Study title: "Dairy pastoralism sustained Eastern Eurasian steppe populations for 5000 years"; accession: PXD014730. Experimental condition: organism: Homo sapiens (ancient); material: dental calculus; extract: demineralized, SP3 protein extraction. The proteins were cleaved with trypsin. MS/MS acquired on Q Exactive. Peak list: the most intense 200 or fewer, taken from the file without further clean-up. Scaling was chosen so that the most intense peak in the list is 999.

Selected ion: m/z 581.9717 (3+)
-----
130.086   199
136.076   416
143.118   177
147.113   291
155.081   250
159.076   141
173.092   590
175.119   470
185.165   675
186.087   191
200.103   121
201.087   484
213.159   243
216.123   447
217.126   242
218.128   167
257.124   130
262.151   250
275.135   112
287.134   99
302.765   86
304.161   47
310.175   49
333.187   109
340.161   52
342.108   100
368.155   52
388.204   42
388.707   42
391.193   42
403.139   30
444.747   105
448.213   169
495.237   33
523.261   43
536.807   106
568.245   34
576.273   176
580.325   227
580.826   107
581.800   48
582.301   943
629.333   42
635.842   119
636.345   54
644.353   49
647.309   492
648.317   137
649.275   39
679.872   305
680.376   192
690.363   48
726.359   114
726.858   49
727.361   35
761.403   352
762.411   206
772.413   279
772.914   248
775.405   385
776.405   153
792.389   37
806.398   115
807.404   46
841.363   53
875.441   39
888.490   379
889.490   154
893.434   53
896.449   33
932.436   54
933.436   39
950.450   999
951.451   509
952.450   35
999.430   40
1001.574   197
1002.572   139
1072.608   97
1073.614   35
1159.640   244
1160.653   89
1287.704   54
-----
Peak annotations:
y1 +R: 175.119
y2 +S: 262.151
y3 +E: 391.193
y4 +G: 448.213
y5 +Q: 576.273
y6 +A: 647.309
y7 +K: 775.405
y7^2: 388.204
y8 +L: 888.490
y8^2: 444.747
y9 +I: 1001.574
y10 +A: 1072.608
y10^2: 536.807
y11 +S: 1159.640
y11^2: 580.325
y12 +Q: 1287.704
y12^2: 644.353
y13^2 +A: 679.872
y15^2 +GQ: 772.413
b2 +AE: 201.087
y12-NH3^2: 635.842
b4-H2O: 368.155
a2: 173.092
int SA: 159.076
int GQ: 186.087
int QA: 200.103
int GQA: 257.124
int AQS: 287.134
y7^2 13C: 388.707
y11^2 13C: 580.826
y12-NH3^2 13C: 636.345
y6 13C: 648.317
y13^2 13C: 680.376
y15^2 13C: 772.914
y7 13C: 776.405
y8 13C: 889.490
y9 13C: 1002.572
y10 13C: 1073.614
y11 13C: 1160.653
Peptide: AEGQAQSAILKAQGESR
Certainty: secure, 99%
Alternative assignments: -
Mods: none
Monoisotopic mass: 1742.8911 Da
Backbone bonds with an ion: 14 of 16
Probably co-isolated: VIGSGTSLDSAR (2+), giving b2 213.159, y3 333.187, y8 806.398, y9 893.434, y10 950.450